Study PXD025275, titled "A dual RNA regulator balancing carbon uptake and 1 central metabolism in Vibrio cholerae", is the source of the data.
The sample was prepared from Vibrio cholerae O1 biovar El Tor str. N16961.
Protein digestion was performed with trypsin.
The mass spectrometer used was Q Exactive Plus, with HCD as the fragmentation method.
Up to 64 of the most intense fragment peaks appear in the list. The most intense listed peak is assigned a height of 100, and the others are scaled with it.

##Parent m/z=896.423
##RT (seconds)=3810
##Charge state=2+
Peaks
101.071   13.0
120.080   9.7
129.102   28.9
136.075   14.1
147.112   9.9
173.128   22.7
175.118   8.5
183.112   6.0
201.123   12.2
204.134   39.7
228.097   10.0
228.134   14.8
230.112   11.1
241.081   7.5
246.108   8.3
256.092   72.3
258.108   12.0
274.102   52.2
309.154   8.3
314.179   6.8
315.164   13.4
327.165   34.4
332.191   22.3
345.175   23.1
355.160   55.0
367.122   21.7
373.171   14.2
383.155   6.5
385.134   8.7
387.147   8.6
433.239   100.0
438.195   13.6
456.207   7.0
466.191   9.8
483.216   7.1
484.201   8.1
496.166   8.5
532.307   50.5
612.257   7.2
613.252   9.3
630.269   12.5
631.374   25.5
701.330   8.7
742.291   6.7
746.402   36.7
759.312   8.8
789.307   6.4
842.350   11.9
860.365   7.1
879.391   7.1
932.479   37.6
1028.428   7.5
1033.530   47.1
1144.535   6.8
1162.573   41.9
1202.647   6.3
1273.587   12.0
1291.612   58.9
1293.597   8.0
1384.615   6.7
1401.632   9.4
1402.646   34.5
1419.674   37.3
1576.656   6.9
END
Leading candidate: N(deam)GTVQEETWDVVTQGK
Certainty: 99%
PTMs: deamidation on N1
Monoisotopic mass: 1790.8323 Da
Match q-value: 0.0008
Peaks accounted for: y1 +K at 147.112, y2 +G at 204.134, y3 +Q at 332.191, y4 +T at 433.239, y5 +V at 532.307, y6 +V at 631.374, y7 +D at 746.402, y8 +W at 932.479, y9 +T at 1033.530, y10 +E at 1162.573, y11 +E at 1291.612, y12 +Q at 1419.674, b3 +N(deam)GT at 274.102, b4 +V at 373.171, b6 +QE at 630.269, b7 +E at 759.312, b8 +T at 860.365, y1-H2O at 129.102, y3-H2O at 314.179, y3-NH3 at 315.164, y12-NH3 at 1402.646, y12-H2O(2+) at 701.330, b3-H2O at 256.092, b4-H2O at 355.160, b5-H2O at 483.216, b5-NH3 at 484.201, b6-H2O at 612.257, b7-NH3 at 742.291, b8-H2O at 842.350, b9-H2O at 1028.428, a3 at 246.108, a4 at 345.175, int(TV-CO) at 173.128, int(TV-H2O) at 183.112, int(TV) at 201.123, int(VQ) at 228.134, int(TQ) at 230.112, int(QE) at 258.108, int(QEE) at 387.147, imm Q at 101.071